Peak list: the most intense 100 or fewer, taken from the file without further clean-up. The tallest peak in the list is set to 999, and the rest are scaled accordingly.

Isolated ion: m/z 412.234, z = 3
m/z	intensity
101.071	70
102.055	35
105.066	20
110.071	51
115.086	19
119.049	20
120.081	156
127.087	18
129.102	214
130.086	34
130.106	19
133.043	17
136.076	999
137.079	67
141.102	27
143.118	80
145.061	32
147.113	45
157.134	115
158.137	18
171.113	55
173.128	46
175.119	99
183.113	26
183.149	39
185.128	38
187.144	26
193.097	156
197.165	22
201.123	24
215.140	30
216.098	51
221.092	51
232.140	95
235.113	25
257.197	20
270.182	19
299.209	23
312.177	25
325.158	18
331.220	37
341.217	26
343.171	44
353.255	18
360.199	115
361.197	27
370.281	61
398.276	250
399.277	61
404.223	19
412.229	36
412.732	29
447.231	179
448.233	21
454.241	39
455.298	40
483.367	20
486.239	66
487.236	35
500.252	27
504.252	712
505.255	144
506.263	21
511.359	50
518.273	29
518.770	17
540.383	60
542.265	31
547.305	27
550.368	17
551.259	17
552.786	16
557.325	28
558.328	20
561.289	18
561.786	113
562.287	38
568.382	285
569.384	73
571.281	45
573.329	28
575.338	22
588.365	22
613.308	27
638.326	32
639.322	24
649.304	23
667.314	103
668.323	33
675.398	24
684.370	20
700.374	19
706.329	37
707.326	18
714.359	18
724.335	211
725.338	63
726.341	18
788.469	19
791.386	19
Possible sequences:
* KVAVIGYGSQGR | 99%
PTMs: none | Molecular formula: C54H91N17O16 | Calculated mass: 1233.6830 Da | Explained intensity: 69% | Cleavages seen: 9 of 11 | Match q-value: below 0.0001 | Precursor neutral mass: 1233.680 Da | Order taken from the database: K1-A3
Peak identities:
175.119: y1
232.140: y2
360.199: y3
447.231: y4
504.252: y5
667.314: y6
724.335: y7
299.209: b3
398.276: b4
511.359: b5
568.382: b6
788.469: b8
343.171: y3-NH3
486.239: y5-H2O
649.304: y6-H2O
325.158: y6-H2O++
706.329: y7-H2O
141.102: b3-H2O++
550.368: b6-H2O
370.281: a4
483.367: a5
540.383: a6
143.118: internal-VA-CO
145.061: internal-GS
171.113: internal-VA
193.097: internal-GY-CO
216.098: internal-SQ
221.092: internal-GY
270.182: internal-VAV
341.217: internal-AVIG
101.071: Imm-Q
136.076: Imm-Y
137.079: Imm-Y 13C
399.277: b4 13C
448.233: y4 13C
505.255: y5 13C
506.263: y5 13C2
569.384: b6 13C
668.323: y6 13C
707.326: y7-H2O 13C
725.338: y7 13C
726.341: y7 13C2

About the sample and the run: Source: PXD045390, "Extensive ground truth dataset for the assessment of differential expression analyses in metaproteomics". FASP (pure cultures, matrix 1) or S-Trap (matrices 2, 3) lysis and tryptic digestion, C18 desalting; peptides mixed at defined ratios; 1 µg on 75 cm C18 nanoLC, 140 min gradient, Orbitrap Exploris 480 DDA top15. Proteolysis: trypsin. Fragment spectra were generated by HCD and measured on Orbitrap Exploris 480.